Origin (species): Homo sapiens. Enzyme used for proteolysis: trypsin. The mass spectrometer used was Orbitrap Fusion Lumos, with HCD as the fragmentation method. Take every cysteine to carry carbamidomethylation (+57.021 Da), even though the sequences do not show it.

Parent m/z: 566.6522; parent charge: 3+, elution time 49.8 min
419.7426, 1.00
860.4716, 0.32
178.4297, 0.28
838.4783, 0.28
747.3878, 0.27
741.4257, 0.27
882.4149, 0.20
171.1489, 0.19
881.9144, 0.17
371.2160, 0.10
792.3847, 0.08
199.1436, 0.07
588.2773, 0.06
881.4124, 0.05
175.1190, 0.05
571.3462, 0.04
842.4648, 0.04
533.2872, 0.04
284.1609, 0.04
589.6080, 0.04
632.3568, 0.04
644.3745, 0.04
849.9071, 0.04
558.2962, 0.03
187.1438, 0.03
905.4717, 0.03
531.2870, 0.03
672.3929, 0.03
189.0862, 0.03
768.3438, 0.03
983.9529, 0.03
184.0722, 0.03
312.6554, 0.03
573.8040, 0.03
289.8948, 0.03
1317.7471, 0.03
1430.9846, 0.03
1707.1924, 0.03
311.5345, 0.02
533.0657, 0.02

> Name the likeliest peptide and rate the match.
* STTKTEVIPPLIENR: 0.99

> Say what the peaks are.
y1 175.1190 | y4 531.2870 | y5 644.3745 | y6 741.4257 | y6(2+) 371.2160 | y7 838.4783 | y7(2+) 419.7426 | b2 189.0862 | b7 747.3878 | b8 860.4716 | b8-H2O 842.4648 | b12-NH3(2+) 632.3568